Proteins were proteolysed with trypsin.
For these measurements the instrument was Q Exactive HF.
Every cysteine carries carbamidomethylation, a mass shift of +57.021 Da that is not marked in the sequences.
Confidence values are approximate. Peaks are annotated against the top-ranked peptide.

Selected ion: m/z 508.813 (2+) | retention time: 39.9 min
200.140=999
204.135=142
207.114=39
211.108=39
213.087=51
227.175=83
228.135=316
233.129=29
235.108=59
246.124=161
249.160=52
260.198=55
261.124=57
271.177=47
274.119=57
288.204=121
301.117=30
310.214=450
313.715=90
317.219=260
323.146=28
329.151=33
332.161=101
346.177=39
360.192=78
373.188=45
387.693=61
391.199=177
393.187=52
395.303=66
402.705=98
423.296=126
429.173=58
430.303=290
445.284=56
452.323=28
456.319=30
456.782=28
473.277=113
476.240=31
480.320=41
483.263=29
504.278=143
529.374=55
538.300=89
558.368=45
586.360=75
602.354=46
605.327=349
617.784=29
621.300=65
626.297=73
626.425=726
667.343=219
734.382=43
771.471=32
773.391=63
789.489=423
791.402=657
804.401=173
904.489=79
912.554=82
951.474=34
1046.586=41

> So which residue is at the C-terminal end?
Lysine, K.

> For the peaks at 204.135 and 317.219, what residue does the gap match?
With a residue mass of 113.084, leucine or isoleucine (L/I) matches the gap of 113.084.

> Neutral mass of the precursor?
First m/z − 1.00728, then × 2: 1015.611 Da.

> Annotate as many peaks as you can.
- y(2) +GK, 204.14
- y(3) +L, 317.22
- y(4) +L, 430.30
- y(5) +V, 529.37
- y(6) +P, 626.43
- y(6) 2+, 313.72
- y(7) +Y, 789.49
- b(2) +NL, 228.14
- b(3) +Y, 391.20
- b(2)-NH3, 211.11
- b(3)-H2O, 373.19
- a(2), 200.14
- LL internal, 227.18
- YP-CO internal, 233.13
- YP internal, 261.12
- PVL internal, 310.21
- YPV internal, 360.19
- PVLL internal, 423.30
- LYPV internal, 473.28
- PVLLG internal, 480.32

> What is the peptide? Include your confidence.
NLYPVLLGK
Reliability: very high, 99%
Could also be: n/a
Another precursor seems to contribute: SWADNFHEYSLR/3 at m/z 508.90, with b(2) 274.12, y(2) 288.20, y(4) 538.30, y(5) 667.34, y(6) 804.40, y(7) 951.47